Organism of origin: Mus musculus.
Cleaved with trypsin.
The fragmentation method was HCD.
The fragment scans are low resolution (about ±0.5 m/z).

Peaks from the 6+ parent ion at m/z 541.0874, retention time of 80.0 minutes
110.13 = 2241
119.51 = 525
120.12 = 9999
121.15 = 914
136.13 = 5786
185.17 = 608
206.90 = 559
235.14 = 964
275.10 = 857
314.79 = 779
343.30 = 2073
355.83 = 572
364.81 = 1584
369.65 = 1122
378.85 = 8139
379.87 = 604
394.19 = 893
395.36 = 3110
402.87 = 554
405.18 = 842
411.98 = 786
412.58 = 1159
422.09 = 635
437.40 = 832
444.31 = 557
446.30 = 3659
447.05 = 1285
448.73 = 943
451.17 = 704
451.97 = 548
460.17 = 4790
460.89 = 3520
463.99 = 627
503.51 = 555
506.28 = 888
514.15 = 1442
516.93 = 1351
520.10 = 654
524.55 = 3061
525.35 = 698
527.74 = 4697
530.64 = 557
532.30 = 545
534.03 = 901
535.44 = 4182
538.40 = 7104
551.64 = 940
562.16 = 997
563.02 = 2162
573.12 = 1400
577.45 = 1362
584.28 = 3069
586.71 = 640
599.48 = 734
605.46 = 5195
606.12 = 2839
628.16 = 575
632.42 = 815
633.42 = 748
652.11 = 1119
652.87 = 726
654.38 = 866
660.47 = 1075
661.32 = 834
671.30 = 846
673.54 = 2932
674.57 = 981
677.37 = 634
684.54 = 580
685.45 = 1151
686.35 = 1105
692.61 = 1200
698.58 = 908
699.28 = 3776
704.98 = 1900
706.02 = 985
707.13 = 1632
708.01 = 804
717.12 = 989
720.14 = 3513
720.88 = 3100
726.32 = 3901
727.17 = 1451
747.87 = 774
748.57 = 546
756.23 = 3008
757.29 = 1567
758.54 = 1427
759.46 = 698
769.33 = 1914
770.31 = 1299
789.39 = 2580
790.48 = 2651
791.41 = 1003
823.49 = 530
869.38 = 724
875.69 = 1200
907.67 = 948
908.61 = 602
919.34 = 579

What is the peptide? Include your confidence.
HHHTDGAYFGTGFPHM(ox)LFM(ox)VHPEYRPK [0.99]

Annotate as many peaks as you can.
ion	m/z
y(6)	789.39
y(6)^2	395.36
y(9)^2	586.71
y(10)^2	660.47
y(12)^2	790.48
y(13)^3	573.12
y(14)^2	907.67
y(14)^3	605.46
y(16)^3	673.54
y(18)^3	726.32
b(2)	275.10
b(3)	411.98
b(5)	628.16
b(6)^2	343.30
b(7)	756.23
b(7)^2	378.85
b(8)	919.34
b(8)^2	460.17
b(10)^2	562.16
b(3)-18	394.19
p-18^6	538.40
imm(F)	120.12
imm(Y)	136.13
b(7) 13C	757.29

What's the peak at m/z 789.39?
Identity of m/z 789.39: y(6) - the last 6 residues (PEYRPK), charge 1+.

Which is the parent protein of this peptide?
Casein kinase II subunit beta (Csnk2b, P67871), residues 151 to 177 (not unique: other genes encoding it, 1).

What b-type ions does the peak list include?
b2, b3, b5, b6, b7, b8 and b10.